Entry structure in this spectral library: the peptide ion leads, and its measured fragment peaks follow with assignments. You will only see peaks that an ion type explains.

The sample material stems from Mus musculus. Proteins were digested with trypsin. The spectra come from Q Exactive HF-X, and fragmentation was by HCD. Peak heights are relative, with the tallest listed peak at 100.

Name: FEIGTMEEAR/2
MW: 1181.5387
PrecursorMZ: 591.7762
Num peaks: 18
84.045 14 imm E-H2O
86.097 100 imm L/I
120.081 69 imm F
175.119 33 y1
246.155 6 y2
249.123 32 a2
277.118 35 b2
360.159 3 y6-NH3++
375.198 3 y3
388.173 2 y7-H2O++
444.716 3 y8-H2O++
504.244 5 y4
635.278 5 y5
736.324 4 y6
793.348 23 y7
906.433 18 y8
1017.462 1 y9-H2O
1035.471 2 y9
Reliability: 0.99

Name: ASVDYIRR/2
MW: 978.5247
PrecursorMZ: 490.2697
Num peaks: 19
72.081 74 imm V
86.097 35 imm L/I
112.087 22 imm R-NH3
136.076 29 imm Y
159.076 32 b2
175.119 84 y1
240.134 17 b3-H2O
304.187 100 y4++
361.700 7 y5++
373.173 8 b4
454.750 18 y7++
481.266 27 p-H2O++
590.341 14 y4-NH3
607.367 6 y4
705.365 32 y5-NH3
722.398 10 y5
804.437 8 y6-NH3
805.426 13 b7
891.461 6 y7-NH3
Reliability: 0.98

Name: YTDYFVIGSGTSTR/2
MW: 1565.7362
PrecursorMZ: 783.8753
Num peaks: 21
120.081 75 imm F
136.076 100 imm Y
175.119 72 y1
237.124 23 a2
265.118 18 b2
283.145 14 int YF-CO
311.138 16 int YF
362.134 21 b3-H2O
380.145 47 b3
515.213 17 a4
521.269 10 y5
543.203 8 b4
608.298 20 y6
665.321 96 y7
778.405 92 y8
877.474 61 y9
1007.511 12 y10-NH3
1024.548 37 y10
1187.609 12 y11
1302.640 14 y12
1403.666 5 y13
Reliability: 0.99

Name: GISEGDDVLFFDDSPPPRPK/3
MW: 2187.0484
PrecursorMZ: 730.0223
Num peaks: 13
171.113 64 b2
240.134 21 b3-H2O
258.145 24 b3
346.218 18 y6++
497.318 20 y4
594.375 46 y5
691.426 100 y6
901.440 45 y16++
1008.508 55 y9
1009.489 90 y18++
1155.580 69 y10
1302.649 65 y11
1415.728 42 y12
Reliability: 0.99

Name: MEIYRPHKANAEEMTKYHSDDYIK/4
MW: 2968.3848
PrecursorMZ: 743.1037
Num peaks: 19
233.096 83 a2
243.134 19 int EI
260.196 28 y2
261.090 100 b2
301.128 17 int YH
374.175 11 b3
423.260 38 y3
439.204 30 y7++
455.152 11 int HSDD
528.276 50 b8++
538.292 23 y4
563.796 45 b9++
693.336 30 b5
849.719 42 b21+++
877.403 75 y7
903.781 65 y22+++
1040.464 68 y8
1168.545 17 y9
1269.601 14 y10
Reliability: 0.99